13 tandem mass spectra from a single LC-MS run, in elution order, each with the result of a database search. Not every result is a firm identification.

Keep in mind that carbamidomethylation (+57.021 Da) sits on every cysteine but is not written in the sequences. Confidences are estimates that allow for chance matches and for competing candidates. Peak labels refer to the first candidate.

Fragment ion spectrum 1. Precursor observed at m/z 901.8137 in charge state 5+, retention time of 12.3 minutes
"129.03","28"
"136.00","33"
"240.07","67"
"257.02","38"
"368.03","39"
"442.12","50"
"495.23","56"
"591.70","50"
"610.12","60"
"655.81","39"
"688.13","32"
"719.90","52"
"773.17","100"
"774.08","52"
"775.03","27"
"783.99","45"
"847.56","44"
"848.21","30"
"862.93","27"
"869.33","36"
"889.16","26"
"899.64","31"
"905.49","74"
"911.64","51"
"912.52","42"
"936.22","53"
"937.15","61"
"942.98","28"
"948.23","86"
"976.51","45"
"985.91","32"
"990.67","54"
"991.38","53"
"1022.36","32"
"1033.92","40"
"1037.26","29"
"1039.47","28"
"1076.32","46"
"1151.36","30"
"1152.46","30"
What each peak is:
| m/z | ion |
|---|---|
| 129.03 | y1-H2O |
| 136.00 | imm. Y |
| 442.12 | b4 |
| 495.23 | y4 |
| 591.70 | b10++ |
| 610.12 | y5 |
| 655.81 | b11++ |
| 719.90 | b12++ |
| 773.17 | y6 |
| 774.08 | y6 13C |
| 783.99 | b13++ |
| 848.21 | b14++ |
| 862.93 | b21+++ |
| 889.16 | y21-H2O+++ |
| 905.49 | b22+++ |
| 936.22 | y7 |
| 948.23 | b23+++ |
| 1037.26 | y8 |
| 1076.32 | b26+++ |
| 1151.36 | y9 |
Interpretation: SPQEPQHHQLQQQQQQQQQHNQQQQQQNTYYDFNSK, probability 99%

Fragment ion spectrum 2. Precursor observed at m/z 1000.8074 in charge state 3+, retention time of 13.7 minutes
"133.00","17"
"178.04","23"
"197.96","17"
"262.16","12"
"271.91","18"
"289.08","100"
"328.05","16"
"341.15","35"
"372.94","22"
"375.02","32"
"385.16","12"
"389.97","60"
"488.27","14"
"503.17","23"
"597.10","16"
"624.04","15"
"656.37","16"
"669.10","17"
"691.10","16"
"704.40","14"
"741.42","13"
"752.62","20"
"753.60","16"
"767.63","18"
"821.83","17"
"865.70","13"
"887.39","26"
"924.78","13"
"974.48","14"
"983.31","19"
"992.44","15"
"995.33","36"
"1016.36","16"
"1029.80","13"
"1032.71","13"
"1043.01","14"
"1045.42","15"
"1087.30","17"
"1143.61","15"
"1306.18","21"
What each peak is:
| m/z | ion |
|---|---|
| 133.00 | a1 |
| 262.16 | y2 |
| 271.91 | b2-NH3 |
| 289.08 | b2 |
| 372.94 | b3-NH3 |
| 375.02 | y3 |
| 389.97 | b3 |
| 503.17 | y4 |
| 741.42 | y6-H2O |
| 887.39 | y7 |
| 1045.42 | a10 |
| 1087.30 | y20++ |
| 1143.61 | y9 |
| 1306.18 | y24++ |
Interpretation: CQTPNINASSKEEAAGAQQQQQQQLDK, probability 90%

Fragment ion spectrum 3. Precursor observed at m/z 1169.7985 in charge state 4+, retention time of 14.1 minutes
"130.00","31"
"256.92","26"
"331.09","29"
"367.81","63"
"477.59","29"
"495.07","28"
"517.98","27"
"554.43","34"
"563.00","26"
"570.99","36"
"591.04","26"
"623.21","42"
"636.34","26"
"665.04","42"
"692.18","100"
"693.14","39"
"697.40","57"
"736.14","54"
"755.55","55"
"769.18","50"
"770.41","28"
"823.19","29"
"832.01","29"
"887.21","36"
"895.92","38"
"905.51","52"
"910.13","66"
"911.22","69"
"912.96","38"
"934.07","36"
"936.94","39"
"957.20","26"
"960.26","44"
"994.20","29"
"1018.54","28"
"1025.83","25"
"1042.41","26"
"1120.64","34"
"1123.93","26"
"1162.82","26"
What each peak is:
| m/z | ion |
|---|---|
| 591.04 | b5-NH3 |
| 692.18 | y5 |
| 693.14 | y5 13C |
| 736.14 | b6 |
| 823.19 | y6 |
| 910.13 | y7 |
| 1120.64 | b9 |
Interpretation: HTQIQQQQQQQQQQQQQQQQQQQQQQQQAAASMPEYQR, probability 60%

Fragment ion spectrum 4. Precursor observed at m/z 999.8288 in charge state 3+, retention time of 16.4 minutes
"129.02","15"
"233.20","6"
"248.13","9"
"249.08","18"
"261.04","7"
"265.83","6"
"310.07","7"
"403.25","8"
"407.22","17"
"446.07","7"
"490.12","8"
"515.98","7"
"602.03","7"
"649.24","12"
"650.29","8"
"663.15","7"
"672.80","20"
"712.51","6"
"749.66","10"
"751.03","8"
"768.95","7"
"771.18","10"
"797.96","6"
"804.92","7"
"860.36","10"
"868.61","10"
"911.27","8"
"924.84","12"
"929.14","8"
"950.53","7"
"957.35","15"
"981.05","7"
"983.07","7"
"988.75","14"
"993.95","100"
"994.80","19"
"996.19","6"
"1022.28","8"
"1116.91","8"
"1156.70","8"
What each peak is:
| m/z | ion |
|---|---|
| 129.02 | y1-H2O |
| 248.13 | b2-H2O |
| 249.08 | b2-NH3 |
| 310.07 | y2 |
| 407.22 | y3 |
| 490.12 | b4-NH3 |
| 663.15 | y5 |
| 672.80 | y12++ |
| 751.03 | y19+++ |
| 860.36 | y15-H2O++ |
| 957.35 | y24+++ |
| 988.75 | y17-H2O++ or b16++ |
| 993.95 | precursor-H2O+++ |
| 1116.91 | y19-H2O++ or y19-NH3++ |
Interpretation: QHLQLQQQQQQQHPPEPFGGQQPYK, probability 90%

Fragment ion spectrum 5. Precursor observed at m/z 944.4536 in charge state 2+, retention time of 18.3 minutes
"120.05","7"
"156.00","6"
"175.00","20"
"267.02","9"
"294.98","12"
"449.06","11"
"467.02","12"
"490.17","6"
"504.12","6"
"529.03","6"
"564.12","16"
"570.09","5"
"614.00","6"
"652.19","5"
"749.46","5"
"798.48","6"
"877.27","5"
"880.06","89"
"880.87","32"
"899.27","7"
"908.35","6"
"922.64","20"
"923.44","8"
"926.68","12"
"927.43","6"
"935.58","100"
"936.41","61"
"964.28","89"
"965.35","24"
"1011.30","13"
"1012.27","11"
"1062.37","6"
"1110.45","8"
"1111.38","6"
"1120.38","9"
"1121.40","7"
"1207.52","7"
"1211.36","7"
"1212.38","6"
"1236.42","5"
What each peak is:
| m/z | ion |
|---|---|
| 175.00 | y1 |
| 449.06 | b3 |
| 564.12 | b4 |
| 798.48 | y14++ |
| 877.27 | b7 |
| 880.06 | y15++ |
| 935.58 | precursor-H2O++ |
| 1011.30 | y9 |
| 1062.37 | b10 |
| 1110.45 | y10 |
| 1111.38 | y10 13C |
| 1211.36 | y11 |
| 1212.38 | y11 13C |
Interpretation: EYRDLTVGGAVTQCYR, probability 99%

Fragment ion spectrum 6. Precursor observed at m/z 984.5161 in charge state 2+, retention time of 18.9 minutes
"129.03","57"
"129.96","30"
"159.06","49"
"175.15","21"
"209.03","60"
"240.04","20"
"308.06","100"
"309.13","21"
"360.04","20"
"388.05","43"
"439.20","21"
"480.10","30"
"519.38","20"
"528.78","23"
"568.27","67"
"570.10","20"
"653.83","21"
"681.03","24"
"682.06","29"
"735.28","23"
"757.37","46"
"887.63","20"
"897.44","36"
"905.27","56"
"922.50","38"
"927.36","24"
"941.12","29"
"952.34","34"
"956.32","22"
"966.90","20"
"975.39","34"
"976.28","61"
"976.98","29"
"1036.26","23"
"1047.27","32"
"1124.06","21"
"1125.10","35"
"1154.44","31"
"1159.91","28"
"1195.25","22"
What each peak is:
| m/z | ion |
|---|---|
| 129.03 | y1-H2O |
| 209.03 | b2 |
| 308.06 | b3 |
| 439.20 | b4 |
| 568.27 | b5 |
| 681.03 | b6 |
| 905.27 | b8-NH3 |
| 922.50 | b8 |
| 975.39 | precursor-H2O++ |
| 976.28 | precursor-NH3++ |
| 1036.26 | b9 |
Interpretation: AHVMEIQLNGGSIEDKVK, probability 90%

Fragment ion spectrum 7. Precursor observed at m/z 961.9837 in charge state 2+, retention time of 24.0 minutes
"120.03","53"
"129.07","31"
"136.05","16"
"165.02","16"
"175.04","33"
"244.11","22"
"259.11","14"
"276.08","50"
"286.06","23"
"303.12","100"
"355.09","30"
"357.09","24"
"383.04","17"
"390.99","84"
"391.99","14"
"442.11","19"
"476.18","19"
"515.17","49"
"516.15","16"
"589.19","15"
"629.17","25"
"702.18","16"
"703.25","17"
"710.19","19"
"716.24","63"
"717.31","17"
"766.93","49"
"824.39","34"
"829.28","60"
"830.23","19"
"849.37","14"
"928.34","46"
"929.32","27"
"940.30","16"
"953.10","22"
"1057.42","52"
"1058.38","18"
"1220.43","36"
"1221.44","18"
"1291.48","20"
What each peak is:
| m/z | ion |
|---|---|
| 136.05 | imm. Y |
| 175.04 | y1 |
| 276.08 | b2 |
| 286.06 | y2-NH3 |
| 303.12 | y2 |
| 390.99 | b3 |
| 391.99 | b3 13C |
| 476.18 | a4 |
| 515.17 | y4 |
| 516.15 | y4 13C |
| 629.17 | y5 |
| 703.25 | b7 |
| 710.19 | y13++ |
| 716.24 | y6 |
| 717.31 | y6 13C |
| 766.93 | y14++ |
| 824.39 | y15++ |
| 829.28 | y7 |
| 830.23 | y7 13C |
| 928.34 | y8 |
| 929.32 | y8 13C |
| 953.10 | precursor-H2O++ |
| 1057.42 | y9 |
| 1058.38 | y9 13C |
| 1220.43 | y10 |
| 1221.44 | y10 13C |
| 1291.48 | y11 |
Interpretation: FQDLGAAYEVLSNPDKR, probability 99%

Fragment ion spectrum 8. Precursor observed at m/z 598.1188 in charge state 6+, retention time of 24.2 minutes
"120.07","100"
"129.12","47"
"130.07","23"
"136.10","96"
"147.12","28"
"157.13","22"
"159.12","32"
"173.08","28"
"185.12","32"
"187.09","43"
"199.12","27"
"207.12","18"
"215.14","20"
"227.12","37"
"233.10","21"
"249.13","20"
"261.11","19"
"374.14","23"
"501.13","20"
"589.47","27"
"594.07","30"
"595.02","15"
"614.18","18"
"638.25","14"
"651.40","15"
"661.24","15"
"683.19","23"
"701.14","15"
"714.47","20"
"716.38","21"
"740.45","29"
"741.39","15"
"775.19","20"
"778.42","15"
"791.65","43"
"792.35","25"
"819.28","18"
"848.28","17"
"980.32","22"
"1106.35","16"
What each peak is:
| m/z | ion |
|---|---|
| 120.07 | imm. F |
| 129.12 | y1-H2O |
| 136.10 | imm. Y |
| 147.12 | y1 |
| 159.12 | imm. W |
| 187.09 | b3++ |
| 215.14 | a2 |
| 374.14 | y3 |
| 501.13 | b4 |
| 614.18 | b5 |
| 638.25 | y5 |
| 683.19 | b6-H2O |
| 701.14 | b6 |
| 714.47 | y12++ |
| 716.38 | y17+++ |
| 775.19 | y6 |
| 778.42 | y13++ |
| 791.65 | y19+++ |
| 848.28 | b7 |
Interpretation: KNEELSFYSLPEFEEWKNDTANHHTYNIK, probability 90%

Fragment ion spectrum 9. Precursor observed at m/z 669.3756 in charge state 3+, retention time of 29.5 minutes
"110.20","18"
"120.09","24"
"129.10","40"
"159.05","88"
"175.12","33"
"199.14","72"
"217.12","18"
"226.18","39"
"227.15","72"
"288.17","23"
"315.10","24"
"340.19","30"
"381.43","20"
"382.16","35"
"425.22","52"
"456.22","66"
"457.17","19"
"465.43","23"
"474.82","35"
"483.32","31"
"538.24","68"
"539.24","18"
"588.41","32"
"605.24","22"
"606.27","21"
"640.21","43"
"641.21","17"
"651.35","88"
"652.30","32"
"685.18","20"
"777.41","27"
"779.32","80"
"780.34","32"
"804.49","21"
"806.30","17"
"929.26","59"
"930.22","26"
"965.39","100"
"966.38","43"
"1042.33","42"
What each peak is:
| m/z | ion |
|---|---|
| 129.10 | y1-H2O |
| 199.14 | a2 |
| 227.15 | b2 |
| 340.19 | b3 |
| 456.22 | y4 |
| 457.17 | y4 13C |
| 640.21 | y6 |
| 641.21 | y6 13C |
| 777.41 | y14++ |
Interpretation: LLIIPKPIESMMPSPPDK, probability 90%

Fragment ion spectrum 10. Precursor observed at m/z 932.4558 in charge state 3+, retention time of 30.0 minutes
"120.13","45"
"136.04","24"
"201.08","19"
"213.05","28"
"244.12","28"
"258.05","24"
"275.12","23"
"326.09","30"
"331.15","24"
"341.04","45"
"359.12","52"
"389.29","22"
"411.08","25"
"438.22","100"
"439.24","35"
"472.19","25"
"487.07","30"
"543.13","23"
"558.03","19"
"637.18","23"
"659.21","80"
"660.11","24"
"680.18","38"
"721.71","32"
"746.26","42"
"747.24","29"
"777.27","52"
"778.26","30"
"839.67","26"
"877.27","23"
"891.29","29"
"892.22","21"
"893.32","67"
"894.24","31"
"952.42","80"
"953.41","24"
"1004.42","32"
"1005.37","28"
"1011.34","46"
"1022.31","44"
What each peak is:
| m/z | ion |
|---|---|
| 120.13 | imm. F |
| 258.05 | b2 |
| 359.12 | y3 |
| 389.29 | y7++ |
| 472.19 | y4 |
| 487.07 | b4-NH3 |
| 543.13 | y5 |
| 558.03 | b5-NH3 |
| 680.18 | y6 |
| 721.71 | y13++ |
| 777.27 | y7 |
| 778.26 | y7 13C |
| 839.67 | b15++ |
| 891.29 | y8 |
| 892.22 | y8 13C |
| 1004.42 | y9 |
Interpretation: QEDMAFTCEGLAPDIIINPHAIPSR, probability 90%

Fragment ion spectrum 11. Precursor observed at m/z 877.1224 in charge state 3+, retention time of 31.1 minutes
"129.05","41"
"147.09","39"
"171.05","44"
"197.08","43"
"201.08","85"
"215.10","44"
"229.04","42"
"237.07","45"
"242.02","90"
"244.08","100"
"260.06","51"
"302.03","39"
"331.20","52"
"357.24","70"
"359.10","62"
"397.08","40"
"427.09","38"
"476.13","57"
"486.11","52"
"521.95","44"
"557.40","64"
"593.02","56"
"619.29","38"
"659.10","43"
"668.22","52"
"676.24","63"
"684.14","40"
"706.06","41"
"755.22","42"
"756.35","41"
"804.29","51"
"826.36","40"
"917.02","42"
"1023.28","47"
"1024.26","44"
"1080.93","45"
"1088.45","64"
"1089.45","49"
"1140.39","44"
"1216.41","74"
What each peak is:
| m/z | ion |
|---|---|
| 129.05 | y1-H2O |
| 147.09 | y1 |
| 242.02 | b3-H2O |
| 260.06 | b3 |
| 359.10 | b4 |
| 476.13 | y4 |
| 593.02 | b15++ |
| 619.29 | b16-H2O++ |
| 676.24 | y6 |
| 804.29 | y7 |
| 1088.45 | y10 |
| 1089.45 | y10 13C |
| 1216.41 | y12 |
Interpretation: STAVASAAVAAAAAAAASGAGNIQAEDLTK, probability 90%

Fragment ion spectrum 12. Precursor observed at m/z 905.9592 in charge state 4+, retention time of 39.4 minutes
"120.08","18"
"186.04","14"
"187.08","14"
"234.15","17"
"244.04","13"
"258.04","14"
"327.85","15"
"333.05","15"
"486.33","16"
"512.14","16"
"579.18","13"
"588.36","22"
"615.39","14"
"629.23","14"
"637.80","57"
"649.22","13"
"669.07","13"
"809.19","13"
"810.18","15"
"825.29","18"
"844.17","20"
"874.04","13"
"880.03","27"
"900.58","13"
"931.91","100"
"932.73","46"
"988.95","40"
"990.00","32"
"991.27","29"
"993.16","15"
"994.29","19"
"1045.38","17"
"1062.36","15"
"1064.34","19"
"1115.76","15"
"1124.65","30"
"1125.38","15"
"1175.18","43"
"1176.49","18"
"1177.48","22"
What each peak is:
| m/z | ion |
|---|---|
| 120.08 | imm. F |
| 234.15 | y2 |
| 512.14 | y4 |
| 588.36 | b11++ |
| 629.23 | b6 |
| 637.80 | b12++ |
| 649.22 | y5 |
| 809.19 | y6 |
| 825.29 | b8-H2O |
| 880.03 | b17++ or y7 |
| 931.91 | y16++ |
| 988.95 | y17++ |
| 1045.38 | y18++ |
| 1064.34 | y9 |
| 1124.65 | y20++ |
| 1177.48 | y10 |
Interpretation: VPVFGELTFANVVGTINPQAQNFLALACHYDSK, probability 90%

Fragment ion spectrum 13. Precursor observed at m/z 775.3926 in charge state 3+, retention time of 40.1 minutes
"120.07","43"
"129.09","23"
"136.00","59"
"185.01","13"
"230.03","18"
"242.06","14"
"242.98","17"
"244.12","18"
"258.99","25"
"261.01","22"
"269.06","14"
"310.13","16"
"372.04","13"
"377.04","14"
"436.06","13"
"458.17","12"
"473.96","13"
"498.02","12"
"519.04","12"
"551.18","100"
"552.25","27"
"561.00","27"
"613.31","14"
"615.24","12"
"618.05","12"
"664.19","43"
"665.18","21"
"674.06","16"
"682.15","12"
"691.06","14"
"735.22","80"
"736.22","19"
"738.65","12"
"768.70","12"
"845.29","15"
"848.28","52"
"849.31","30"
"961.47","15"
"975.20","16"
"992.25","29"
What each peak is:
| m/z | ion |
|---|---|
| 120.07 | imm. F |
| 136.00 | imm. Y |
| 230.03 | b2 |
| 310.13 | y2 |
| 436.06 | y4-H2O |
| 551.18 | y5 |
| 552.25 | y5 13C |
| 561.00 | b5 |
| 618.05 | b11++ |
| 664.19 | y6 |
| 665.18 | y6 13C |
| 674.06 | b6 |
| 682.15 | b12++ |
| 735.22 | y7 |
| 736.22 | y7 13C |
| 738.65 | b13++ |
| 768.70 | y14++ |
| 845.29 | b8 |
| 848.28 | y8 |
| 849.31 | y8 13C |
| 961.47 | y9 |
| 975.20 | b9-NH3 |
| 992.25 | b9 |
Interpretation: TQDSEINGFIEELIALPSGYK, probability 99%

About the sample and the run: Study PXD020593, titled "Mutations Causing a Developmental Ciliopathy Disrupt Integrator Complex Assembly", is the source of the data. Organisms in this study: Drosophila melanogaster and Homo sapiens. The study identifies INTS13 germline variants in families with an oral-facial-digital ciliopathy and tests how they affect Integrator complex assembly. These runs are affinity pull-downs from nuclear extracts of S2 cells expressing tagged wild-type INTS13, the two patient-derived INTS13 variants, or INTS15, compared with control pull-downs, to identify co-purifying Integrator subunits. Nuclear extracts, anti-FLAG agarose immunoprecipitation, S-Trap digestion with trypsin; nanoLC-MS/MS on C18 PepMap column, Orbitrap Fusion, positive mode top-speed DDA with ion-trap CID MS/MS, label free. Sample conditions: strain: S2. The digest was prepared with trypsin. Measured on Orbitrap Fusion. Low-resolution MS/MS; allow 0.5 m/z on fragment masses.